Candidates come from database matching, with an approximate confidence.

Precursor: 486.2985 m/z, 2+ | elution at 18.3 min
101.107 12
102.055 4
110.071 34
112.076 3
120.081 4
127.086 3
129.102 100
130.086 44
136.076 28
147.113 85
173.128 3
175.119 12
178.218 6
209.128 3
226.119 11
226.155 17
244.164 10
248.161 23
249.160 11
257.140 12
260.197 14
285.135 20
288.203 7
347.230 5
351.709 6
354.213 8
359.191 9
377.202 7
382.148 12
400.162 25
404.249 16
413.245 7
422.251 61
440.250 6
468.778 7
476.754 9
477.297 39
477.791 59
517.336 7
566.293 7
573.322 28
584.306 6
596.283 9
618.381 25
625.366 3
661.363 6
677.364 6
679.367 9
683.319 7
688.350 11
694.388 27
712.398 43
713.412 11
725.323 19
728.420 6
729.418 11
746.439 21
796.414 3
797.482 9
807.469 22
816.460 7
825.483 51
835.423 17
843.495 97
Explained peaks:
y1	147.113
y2	260.197
y3	347.230
y4	404.249
y5	517.336
y6	618.381
y7	746.439
y8	843.495
y8²⁺	422.251
b2	226.155
b3	354.213
b6	625.366
b7	712.398
b8	825.483
b8²⁺	413.245
y1-H2O	129.102
y1-NH3	130.086
y7-NH3	729.418
b2-NH3	209.128
b7-H2O	694.388
b8-H2O	807.469
a1	101.107
a8	797.482
p-H2O²⁺	477.297
int(PQ)	226.119
int(TLGS)	359.191
int(PQTL)	440.250
int(PQTLGS)	584.306
b7 isotope	713.412
Best candidate: KPQTLGSLK
Conf.: very strong
Molecular formula: C43H78N12O13; Precursor error: +1.4 ppm; Intensity explained: 64%; Backbone bonds with an ion: 8 of 8

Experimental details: The sample: run type: standard; material: synthetic tryptic peptide pool. Fragmentation by HCD; spectra measured on Orbitrap Fusion ETD. Origin: chemical peptide synthesis.